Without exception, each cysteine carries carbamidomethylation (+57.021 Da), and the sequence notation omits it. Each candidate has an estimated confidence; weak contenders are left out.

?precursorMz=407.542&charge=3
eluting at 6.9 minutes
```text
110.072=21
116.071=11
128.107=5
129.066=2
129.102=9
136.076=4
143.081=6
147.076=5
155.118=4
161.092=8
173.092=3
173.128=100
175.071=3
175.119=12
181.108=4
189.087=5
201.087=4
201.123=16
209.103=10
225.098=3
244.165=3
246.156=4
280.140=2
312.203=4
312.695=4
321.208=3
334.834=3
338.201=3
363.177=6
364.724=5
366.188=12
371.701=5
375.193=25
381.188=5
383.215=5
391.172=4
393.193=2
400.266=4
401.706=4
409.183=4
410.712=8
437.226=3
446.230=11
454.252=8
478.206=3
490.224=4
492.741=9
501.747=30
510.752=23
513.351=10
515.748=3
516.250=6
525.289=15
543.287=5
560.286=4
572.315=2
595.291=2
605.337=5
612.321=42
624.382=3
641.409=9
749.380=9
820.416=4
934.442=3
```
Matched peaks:
175.12 y1+
246.16 y2+
383.22 y3+
454.25 y4+
525.29 y5+
612.32 y6+
749.38 y7+
375.19 y7++
820.42 y8+
410.71 y8++
446.23 y9++
510.75 y10++
560.29 y11++
201.12 b2+
366.19 y3-NH3+
437.23 y4-NH3+
595.29 y6-NH3+
401.71 y8-H2O++
501.75 y10-H2O++
173.13 a2+
143.08 internal-AA
173.09 internal-EA-CO
181.11 internal-AH-CO
201.09 internal-EA
209.10 internal-AH
225.10 internal-HS
280.14 internal-AAH
409.18 internal-EAAH
110.07 imm H
Possible peptides:
* TVEAAHSAAHAR (near certain)
Modifications: none; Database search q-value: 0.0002; Protein: Nuclear pore complex, Nup160 component (A0A0F7SPK8); Protein positions: 1361-1372; Species: Phaffia rhodozyma; Neutral mass: 1219.604 Da; Order taken from the database: none

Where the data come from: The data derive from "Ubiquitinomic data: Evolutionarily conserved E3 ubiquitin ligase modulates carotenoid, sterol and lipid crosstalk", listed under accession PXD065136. Biological source: Phaffia rhodozyma. Recorded for this sample: strain: CBS 6938; genotype: wild type; material: cells; time: 12 h culture; extract: K-ε-GG ubiquitin remnant peptide enrichment. Enzyme: trypsin. Instrument and fragmentation method: Q Exactive HF-X, HCD.